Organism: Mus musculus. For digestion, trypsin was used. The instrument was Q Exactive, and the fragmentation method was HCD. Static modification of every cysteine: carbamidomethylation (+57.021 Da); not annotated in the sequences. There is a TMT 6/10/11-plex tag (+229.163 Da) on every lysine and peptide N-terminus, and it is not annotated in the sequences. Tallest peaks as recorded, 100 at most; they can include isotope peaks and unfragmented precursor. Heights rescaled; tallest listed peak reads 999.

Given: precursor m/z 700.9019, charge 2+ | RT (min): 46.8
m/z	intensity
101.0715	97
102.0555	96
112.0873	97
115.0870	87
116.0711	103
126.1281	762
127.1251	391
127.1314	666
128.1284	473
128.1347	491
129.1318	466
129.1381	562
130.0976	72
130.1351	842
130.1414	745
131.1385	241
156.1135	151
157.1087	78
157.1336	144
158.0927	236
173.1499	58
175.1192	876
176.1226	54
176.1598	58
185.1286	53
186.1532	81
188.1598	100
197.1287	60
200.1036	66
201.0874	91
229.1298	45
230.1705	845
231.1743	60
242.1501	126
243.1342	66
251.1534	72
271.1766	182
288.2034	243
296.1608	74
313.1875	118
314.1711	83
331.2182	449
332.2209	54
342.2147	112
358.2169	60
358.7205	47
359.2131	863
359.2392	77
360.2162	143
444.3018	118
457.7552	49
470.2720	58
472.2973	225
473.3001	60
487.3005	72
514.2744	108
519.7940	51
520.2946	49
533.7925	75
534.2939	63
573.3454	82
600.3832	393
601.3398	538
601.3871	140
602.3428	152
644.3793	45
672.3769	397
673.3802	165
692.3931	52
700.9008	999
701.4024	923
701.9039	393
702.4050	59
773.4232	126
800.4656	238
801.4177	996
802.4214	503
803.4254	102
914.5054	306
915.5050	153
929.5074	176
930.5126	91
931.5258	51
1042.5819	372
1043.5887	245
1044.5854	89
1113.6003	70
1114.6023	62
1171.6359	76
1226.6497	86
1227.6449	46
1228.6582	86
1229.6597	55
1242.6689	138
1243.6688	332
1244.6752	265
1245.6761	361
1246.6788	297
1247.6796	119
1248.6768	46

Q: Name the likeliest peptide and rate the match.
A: EIEAEIQALR (confidence 0.99)

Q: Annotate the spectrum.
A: Imm-Q = 101.07, Imm-E = 102.06, Imm-R-NH3 = 112.09, reporter ion = 126.13, reporter ion = 127.13, reporter ion = 127.13, reporter ion = 128.13, reporter ion = 128.13, reporter ion = 129.13, reporter ion = 129.14, reporter ion = 130.14, reporter ion = 130.14, reporter ion = 131.14, y1-H2O = 157.11, int. AL-CO = 157.13, y1-NH3 = 158.09, y1 = 175.12, y1 isotope = 176.12, int. AL = 185.13, int. QA = 200.10, int. EA = 201.09, tag ion = 230.17, tag ion isotope = 231.17, int. IQ = 242.15, int. IE = 243.13, y2-NH3 = 271.18, y2 = 288.20, int. IEA-H2O = 296.16, int. IQA = 313.19, int. IEA = 314.17, a1 = 331.22, a1 isotope = 332.22, y3-NH3 = 342.21, b1 = 359.21, y3 = 359.24, b1 isotope = 360.22, a2 = 444.30, y4-NH3 = 470.27, b2 = 472.30, b2 isotope = 473.30, y4 = 487.30, a3 = 573.35, y5 = 600.38, b3 = 601.34, y5 isotope = 601.39, b3 isotope = 602.34, a4 = 644.38, b4 = 672.38, b4 isotope = 673.38, prec-NH3++ = 692.39, prec++ = 700.90, prec++ isotope = 701.40, prec++ 2nd isotope = 701.90, prec++ 3rd isotope = 702.41, a5 = 773.42, y7 = 800.47, b5 = 801.42, b5 isotope = 802.42, b5 2nd isotope = 803.43, b6 = 914.51, b6 isotope = 915.51, y8 = 929.51, y8 isotope = 930.51, b8 = 1113.60, b8 isotope = 1114.60